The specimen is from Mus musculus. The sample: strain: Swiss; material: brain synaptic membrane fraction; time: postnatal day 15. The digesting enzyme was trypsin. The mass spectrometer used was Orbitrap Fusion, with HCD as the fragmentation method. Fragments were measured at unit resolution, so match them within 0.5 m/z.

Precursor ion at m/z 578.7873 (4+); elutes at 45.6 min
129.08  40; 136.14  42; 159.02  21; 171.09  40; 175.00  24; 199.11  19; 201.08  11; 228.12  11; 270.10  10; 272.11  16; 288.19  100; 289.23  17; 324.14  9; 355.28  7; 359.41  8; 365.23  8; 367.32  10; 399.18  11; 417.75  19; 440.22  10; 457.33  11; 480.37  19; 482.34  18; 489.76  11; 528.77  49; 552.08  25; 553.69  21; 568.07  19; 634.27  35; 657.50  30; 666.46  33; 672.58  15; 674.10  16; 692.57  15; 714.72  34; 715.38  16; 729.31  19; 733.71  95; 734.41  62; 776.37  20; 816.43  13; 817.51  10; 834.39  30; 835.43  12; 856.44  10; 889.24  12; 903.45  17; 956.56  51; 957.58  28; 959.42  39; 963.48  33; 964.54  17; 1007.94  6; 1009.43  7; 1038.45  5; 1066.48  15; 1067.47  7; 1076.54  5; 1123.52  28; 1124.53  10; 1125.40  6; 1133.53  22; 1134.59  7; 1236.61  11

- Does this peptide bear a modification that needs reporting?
  None.

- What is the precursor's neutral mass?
  The calculation (m/z − 1.00728) × 4 returns 2311.120 Da.

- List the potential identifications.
  IGGASSRGENSYGLETVCKDIR
Reliability: high, 99%

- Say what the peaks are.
  imm. Y at 136.14 | b2 at 171.09 | y1 at 175.00 | b3 at 228.12 | y2-18 at 270.10 | y2 at 288.19 | y6^2 at 367.32 | y7^2 at 417.75 | y8^2 at 482.34 | y5 at 634.27 | b14-18^2 at 666.46 | y12^2 at 692.57 | y20^3 at 714.72 | y6-18 at 715.38 | y21^3 at 733.71 | y7-18 at 816.43 | y7 at 834.39 | y7 M+1 at 835.43 | y8 at 963.48 | y8 M+1 at 964.54 | y18^2 at 1007.94 | y9 at 1076.54 | y10 at 1133.53 | y10 M+1 at 1134.59 | b13 at 1236.61